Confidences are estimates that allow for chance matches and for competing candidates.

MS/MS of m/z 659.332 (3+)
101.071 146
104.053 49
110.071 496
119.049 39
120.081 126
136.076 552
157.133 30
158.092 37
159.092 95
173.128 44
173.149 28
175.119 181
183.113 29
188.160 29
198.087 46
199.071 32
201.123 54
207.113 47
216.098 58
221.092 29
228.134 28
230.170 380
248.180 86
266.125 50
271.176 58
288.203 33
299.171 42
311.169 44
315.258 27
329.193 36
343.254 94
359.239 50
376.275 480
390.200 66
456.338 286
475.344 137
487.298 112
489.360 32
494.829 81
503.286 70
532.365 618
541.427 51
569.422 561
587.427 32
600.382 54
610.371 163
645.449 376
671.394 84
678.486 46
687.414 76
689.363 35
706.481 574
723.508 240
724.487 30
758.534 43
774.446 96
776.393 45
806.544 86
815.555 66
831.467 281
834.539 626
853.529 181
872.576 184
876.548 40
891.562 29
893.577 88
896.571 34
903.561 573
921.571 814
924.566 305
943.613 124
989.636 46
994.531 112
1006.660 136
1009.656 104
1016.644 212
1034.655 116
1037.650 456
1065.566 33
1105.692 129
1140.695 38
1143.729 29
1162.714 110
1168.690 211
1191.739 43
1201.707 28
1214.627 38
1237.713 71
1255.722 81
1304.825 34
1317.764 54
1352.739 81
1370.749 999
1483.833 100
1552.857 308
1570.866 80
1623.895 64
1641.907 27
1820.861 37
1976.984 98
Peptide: [+229.1629]-C[+57.0215]LWSPWMDVSRPGR
Chance of being right: 0.90
Calculated monoisotopic mass: 1974.9759 Da; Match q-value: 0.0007; Organism: Homo sapiens; Measured neutral mass: 1974.974 Da; Order taken from the database: P5-D8, V9-R11, P12-G13
Fragment matches: 175.119 -> y(1) | 329.193 -> y(3) | 671.394 -> y(6) | 390.200 -> b(1) | 503.286 -> b(2) | 689.363 -> b(3) | 776.393 -> b(4) | 158.092 -> y(1)-NH3 | 104.053 -> imm(M) | 159.092 -> imm(W) | 230.170 -> whole tag

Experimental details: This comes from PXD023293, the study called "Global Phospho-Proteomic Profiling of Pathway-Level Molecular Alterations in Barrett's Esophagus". organism=Homo sapiens. Recorded for this sample: material: esophageal biopsy; multiplexed: Barrett's esophagus, paired adjacent normal and non-Barrett's control biopsies. The sample was digested using trypsin. Source instrument: Q Exactive HF-X. The software merged each recognised isotope cluster into one peak at charge 1.